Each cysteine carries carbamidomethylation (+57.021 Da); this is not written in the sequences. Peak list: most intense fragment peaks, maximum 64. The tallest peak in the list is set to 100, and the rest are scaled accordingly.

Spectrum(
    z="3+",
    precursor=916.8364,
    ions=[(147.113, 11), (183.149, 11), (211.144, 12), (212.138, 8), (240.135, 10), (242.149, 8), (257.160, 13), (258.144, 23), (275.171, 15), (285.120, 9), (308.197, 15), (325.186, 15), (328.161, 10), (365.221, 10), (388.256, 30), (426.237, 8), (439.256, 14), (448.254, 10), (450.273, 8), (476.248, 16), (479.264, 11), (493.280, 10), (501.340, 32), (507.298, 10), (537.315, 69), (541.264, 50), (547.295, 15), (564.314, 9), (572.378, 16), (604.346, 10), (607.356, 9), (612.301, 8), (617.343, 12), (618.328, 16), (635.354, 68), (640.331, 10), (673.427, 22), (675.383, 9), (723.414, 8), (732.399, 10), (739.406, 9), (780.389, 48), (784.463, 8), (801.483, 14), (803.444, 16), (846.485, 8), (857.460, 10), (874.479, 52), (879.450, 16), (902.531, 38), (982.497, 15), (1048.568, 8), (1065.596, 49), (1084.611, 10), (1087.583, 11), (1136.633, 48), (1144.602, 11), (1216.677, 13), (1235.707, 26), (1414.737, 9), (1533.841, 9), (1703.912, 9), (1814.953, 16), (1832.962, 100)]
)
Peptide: AAQGPPLPAAPLNTDVVAYTQTALLQK (confident, 99%)
Modified residues: none
Calculated monoisotopic mass: 2747.4858 Da
Intensity explained: 62%
Protein match: Protein ZNRD2 (Znrd2, G3IGT5)
Organism: Cricetulus griseus
Interpreted peaks:
| m/z | ion |
|---|---|
| 635.35 | b7 |
| 874.48 | b10 |
| 541.26 | int PLNTD |
| 1065.60 | y9 |
| 1136.63 | y10 |
| 902.53 | y8 |
| 501.34 | y4 |
| 388.26 | y3 |
| 1235.71 | y11 |
| 258.14 | y2-17 |
| 673.43 | y6 |
| 572.38 | y5 |
| 618.33 | b7-17 |
| 803.44 | b9 |
| 275.17 | y2 |
| 325.19 | int PLN |
| 308.20 | int PPL |
| 801.48 | y7 |
| 257.16 | y2-18 |
| 617.34 | b7-18 |
| 211.14 | int PL |
| 183.15 | int PL-28 |
| 147.11 | y1 |
| 857.46 | b10-17 |
| 240.14 | int PAA |
| 328.16 | b4 |
| 365.22 | int GPPL |
| 732.40 | b8 |
| 640.33 | int PLNTDV |
| 1084.61 | b12 |
| 564.31 | int PAAPLN |
| 1414.74 | b15 |
| 607.36 | a7 |
| 784.46 | y7-17 |
| 1048.57 | y9-17 |
| 426.24 | int PLNT |
| 450.27 | int PLPAA |
| 242.15 | int LQ |
| 846.49 | a10 |

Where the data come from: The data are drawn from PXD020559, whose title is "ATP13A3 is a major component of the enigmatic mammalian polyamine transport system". Material from Cricetulus griseus was analysed. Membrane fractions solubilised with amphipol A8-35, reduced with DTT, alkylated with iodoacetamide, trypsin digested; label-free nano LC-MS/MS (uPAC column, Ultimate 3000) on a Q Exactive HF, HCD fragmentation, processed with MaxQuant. Sample details: strain: CHO cells; material: cells; extract: membrane fraction. Protein cleavage by trypsin. Acquired on Q Exactive HF. The peak lists were processed by MaxQuant, which moves fragments of known charge to their 1+ m/z.